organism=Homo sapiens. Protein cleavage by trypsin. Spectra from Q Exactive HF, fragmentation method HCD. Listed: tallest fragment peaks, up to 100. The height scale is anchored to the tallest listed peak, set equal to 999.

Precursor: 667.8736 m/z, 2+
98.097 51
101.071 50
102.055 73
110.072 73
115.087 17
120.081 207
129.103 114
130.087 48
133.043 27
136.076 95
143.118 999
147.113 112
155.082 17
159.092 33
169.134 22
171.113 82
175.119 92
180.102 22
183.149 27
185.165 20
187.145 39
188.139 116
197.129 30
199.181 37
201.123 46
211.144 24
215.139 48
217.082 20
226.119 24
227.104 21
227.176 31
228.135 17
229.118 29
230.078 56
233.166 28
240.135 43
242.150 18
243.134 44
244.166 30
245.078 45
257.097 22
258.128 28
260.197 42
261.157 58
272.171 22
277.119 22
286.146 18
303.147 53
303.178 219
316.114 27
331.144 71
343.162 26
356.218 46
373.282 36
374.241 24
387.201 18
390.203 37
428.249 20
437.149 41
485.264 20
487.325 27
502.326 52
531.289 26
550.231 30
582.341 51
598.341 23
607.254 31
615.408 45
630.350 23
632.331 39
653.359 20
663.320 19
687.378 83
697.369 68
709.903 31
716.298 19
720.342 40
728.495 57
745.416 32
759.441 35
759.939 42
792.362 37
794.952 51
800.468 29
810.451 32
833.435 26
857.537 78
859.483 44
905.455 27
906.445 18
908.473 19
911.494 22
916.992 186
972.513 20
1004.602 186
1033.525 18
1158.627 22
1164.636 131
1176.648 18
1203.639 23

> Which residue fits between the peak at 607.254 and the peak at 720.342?
Between the peaks lies a gap of 113.088, matching leucine or isoleucine (L/I), for which the residue mass is 113.084.

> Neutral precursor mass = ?
1333.733 Da. Working: subtract the proton mass 1.00728 from the m/z, then multiply by 2.

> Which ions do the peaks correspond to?
Imm-E 102.055
Imm-F 120.081
y1-H2O 129.103
y1-NH3 130.087
Imm-C(cam) 133.043
a1 143.118
y1 147.113
b1 171.113
int(LL-CO) 199.181
int(EL-CO) 215.139
int(LL) 227.176
int(EL) 243.134
y2 260.197
int(FE) 277.119
a2 303.147
b2 331.144
int(ELL) 356.218
y3 373.282
int(FEL) 390.203
int(C(cam)FE) 437.149
int(ELLE) 485.264
y4 502.326
int(C(cam)FEL) 550.231
b4 607.254
y5 615.408
b5 720.342
y6 728.495
y7 857.537
y8 1004.602
y9 1164.636

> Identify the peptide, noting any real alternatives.
(cam)-IC(cam)FELLELLK
Probability correct: 0.85

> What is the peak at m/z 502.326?
The peak at m/z 502.326 comes from y4, that is, the last 4 residues (ELLK), charge 1+.